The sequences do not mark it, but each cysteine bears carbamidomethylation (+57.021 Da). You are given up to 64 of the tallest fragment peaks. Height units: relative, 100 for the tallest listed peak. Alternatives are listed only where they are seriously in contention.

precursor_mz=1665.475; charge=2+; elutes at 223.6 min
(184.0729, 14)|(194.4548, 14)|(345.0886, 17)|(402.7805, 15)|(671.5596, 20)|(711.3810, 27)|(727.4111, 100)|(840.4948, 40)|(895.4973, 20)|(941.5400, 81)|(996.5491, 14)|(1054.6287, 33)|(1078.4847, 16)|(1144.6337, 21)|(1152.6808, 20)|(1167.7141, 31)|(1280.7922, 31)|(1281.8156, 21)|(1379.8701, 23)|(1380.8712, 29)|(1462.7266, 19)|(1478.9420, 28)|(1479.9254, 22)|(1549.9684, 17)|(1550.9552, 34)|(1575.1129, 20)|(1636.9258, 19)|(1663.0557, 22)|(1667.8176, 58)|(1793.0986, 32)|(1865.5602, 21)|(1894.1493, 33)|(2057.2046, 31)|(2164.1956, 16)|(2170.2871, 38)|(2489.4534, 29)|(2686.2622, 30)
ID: SLQWTIIATFLYTEIAVVLLLTLPIASPSR [90%]
PTMs: none
Chemical formula: C159H257N35O42
Calculated mass: 3328.9050 Da
Backbone bonds with an ion: 10 of 29
Protein's organism: Bombyx mori
Observed mass: 3328.935 Da
Stretches of unproven order: S1-E14, P24-R30
Assigned peaks: 727.41 (y7) | 941.54 (y9) | 840.49 (y8) | 1054.63 (y10) | 1167.71 (y11) | 1280.79 (y12) | 1380.87 (y13+i) | 1478.94 (y14) | 711.38 (b6-H2O) | 1379.87 (y13) | 1663.06 (y16) | 895.50 (b8-H2O) | 1549.97 (y15) | 996.55 (b9-H2O)

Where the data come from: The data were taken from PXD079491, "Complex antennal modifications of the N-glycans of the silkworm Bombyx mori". Derived from Bombyx mori. Silkworm proteins, HILIC-enriched and trypsin-digested in solution (or gel bands in-gel digested), run on an Ultimate 3000 nano-HPLC with PepMap precolumn and a Q Exactive HF by LC-MS/MS. The sample: extract: HILIC glycopeptide enrichment, trypsin in-solution digest. Proteolysis was carried out with trypsin. Acquired on Q Exactive HF with HCD.